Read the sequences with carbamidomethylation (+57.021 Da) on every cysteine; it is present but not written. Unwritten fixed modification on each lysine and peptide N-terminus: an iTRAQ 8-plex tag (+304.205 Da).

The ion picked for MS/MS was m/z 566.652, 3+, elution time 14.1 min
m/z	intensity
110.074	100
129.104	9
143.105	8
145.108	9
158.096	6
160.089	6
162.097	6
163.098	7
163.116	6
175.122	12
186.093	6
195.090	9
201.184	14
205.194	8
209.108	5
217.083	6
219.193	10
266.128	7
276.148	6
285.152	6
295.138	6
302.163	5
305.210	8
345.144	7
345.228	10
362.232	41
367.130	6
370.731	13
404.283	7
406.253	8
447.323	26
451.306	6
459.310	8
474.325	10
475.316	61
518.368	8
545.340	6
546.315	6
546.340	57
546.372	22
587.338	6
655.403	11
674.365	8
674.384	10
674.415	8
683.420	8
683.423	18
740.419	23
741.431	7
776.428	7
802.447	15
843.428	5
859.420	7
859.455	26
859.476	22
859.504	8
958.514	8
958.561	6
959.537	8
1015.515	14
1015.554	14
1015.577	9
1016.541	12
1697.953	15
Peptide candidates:
1) GIAHGVGQSEILGR - 0.99
Mods: only the fixed ones
Elemental formula: C66[13C]7H124N23[15N]O22
Share of listed intensity explained: 45%
Bonds covered: 9 of 13
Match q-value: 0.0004
Observed mass: 1696.934 Da
Order not fixed by the main ion series: A3-H4, S9-I11, L12-G13
Explained peaks:
imm. H 110.074
y1-NH3 158.096
y1 175.122
int SE 217.083
intact tag 305.210
y3 345.228
b1 362.232
a2 447.323
b2 475.316
a3 518.368
y6 674.384
b4 683.420
y7 802.447
y8 859.455
y9 958.514
y10 1015.554
precursor 1697.953

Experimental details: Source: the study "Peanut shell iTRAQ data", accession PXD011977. Taxonomy: Arachis hypogaea. Recorded for this sample: run type: fraction series; material: shell; extract: high-pH reversed-phase peptide fraction; itraq channels: mixed treatment conditions. Proteins were digested with trypsin. Mass spectrometer used: TripleTOF 5600.